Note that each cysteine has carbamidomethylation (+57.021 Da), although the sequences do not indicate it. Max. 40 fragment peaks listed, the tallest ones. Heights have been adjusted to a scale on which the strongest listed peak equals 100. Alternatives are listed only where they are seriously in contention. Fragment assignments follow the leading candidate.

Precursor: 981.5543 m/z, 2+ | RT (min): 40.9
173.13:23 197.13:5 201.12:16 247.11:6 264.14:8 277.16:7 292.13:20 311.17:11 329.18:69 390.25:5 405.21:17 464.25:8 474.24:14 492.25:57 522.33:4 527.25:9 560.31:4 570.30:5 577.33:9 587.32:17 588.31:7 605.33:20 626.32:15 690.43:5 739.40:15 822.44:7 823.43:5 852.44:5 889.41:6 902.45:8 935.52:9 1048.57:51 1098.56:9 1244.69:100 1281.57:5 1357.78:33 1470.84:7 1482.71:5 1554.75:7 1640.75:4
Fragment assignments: y4 (522.33); y7 (852.44); y9 (1048.57); y11 (1244.69); y12 (1357.78); y13 (1470.84); b2 (201.12); b3 (329.18); b4 (492.25); b5 (605.33); b3-H2O (311.17); b4-H2O (474.24); b5-H2O (587.32); a2 (173.13); a4 (464.25); a5 (577.33); internal PV (197.13); internal QY-CO (264.14); internal YI (277.16); internal QY (292.13); internal IQY (405.21); internal PVNSE (527.25); internal PVNSEV (626.32)
Possible peptides:
1) SIQYILPVPVNSEVLYK - almost certain, 99%
Chemical formula: C93H148N20O26
Error: +3.4 ppm
Explained intensity: 83%
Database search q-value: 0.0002
Neutral mass: 1961.094 Da
Termini: one end was not made by the enzyme
Order taken from the database: S1-I2, P7-V8, P9-V10, N11-E13, V14-K17

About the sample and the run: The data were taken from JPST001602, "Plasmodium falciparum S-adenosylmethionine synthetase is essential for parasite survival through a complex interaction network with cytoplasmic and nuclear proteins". Recorded for this sample: organism: Plasmodium falciparum; strain: NF54; extract: streptavidin pull-down of biotinylated proteins; method: nanoLC-MS/MS Orbitrap Exploris 480 DDA positive mode. Digestion: trypsin. The fragments were produced by HCD.